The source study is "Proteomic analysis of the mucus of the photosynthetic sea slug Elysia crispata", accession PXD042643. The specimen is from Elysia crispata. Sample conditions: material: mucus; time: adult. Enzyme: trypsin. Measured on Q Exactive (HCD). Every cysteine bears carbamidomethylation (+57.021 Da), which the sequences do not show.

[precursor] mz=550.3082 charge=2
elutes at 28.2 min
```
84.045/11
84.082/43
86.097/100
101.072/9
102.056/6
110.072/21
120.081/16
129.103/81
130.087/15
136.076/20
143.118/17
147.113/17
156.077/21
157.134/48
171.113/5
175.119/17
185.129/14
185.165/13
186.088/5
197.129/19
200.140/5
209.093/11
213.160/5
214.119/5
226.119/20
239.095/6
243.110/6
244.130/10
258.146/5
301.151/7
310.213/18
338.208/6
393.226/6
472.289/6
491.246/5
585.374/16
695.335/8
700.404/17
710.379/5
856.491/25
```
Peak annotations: L/I immonium = 86.097, K-NH3 immonium = 84.082, y(8) = 856.491, b(2)-H2O = 226.119, y(1) = 175.119, y(6) = 700.404, y(5) = 585.374, b(2) = 244.130, b(3) = 301.151, y(4) = 472.289
Peptide candidates:
#1 DKGVDLSPLR: almost certain, 99%
Chemical formula: C47H82N14O16; Calculated mass: 1098.6033 Da; Intensity explained: 38%; Bond coverage: 6 of 9; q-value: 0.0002; Protein: Fimbrin (RRG08_033962, A0AAE0YRL4); Residues: 310-319; Protein's organism: Elysia crispata; Neutral mass: 1098.602 Da